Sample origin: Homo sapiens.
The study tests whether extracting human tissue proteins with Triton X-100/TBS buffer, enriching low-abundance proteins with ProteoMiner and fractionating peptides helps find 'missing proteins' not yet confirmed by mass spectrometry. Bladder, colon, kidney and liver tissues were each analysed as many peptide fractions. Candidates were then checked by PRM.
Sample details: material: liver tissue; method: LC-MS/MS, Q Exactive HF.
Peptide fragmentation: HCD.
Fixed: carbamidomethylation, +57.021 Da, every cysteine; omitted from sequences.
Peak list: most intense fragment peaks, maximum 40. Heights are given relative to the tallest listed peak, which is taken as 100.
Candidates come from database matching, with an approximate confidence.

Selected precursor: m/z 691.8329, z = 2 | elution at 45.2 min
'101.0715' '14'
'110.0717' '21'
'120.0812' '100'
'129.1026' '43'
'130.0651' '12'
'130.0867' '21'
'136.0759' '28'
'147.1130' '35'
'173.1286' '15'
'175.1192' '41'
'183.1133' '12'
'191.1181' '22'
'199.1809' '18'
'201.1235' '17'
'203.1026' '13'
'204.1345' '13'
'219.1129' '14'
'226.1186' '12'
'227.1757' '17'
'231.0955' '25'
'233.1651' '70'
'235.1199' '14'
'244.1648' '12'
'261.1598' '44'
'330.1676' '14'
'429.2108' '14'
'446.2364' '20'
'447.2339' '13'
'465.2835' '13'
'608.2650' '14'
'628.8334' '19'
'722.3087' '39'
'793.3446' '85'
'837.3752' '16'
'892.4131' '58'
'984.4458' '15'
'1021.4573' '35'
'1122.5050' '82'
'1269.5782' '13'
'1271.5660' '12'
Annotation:
imm F	120.0812
y1+	175.1192
a2+	233.1651
b2+	261.1598
int(TEV)	330.1676
y4+	608.2650
y5+	722.3087
y6+	793.3446
y7+	892.4131
y8+	1021.4573
y9+	1122.5050
y10+	1269.5782
Top candidate: IFTEVANCCIR
Match probability: 0.99
Alternative assignments: -
PTMs: only the fixed ones | Calculated monoisotopic mass: 1381.6482 Da | Explained intensity: 54% | Cleavages seen: 8 of 10 | Protein match: E3 ubiquitin-protein ligase HUWE1 (HUWE1, Q7Z6Z7) | Position in protein: 1884-1894 | Stretches of unproven order: C8-I10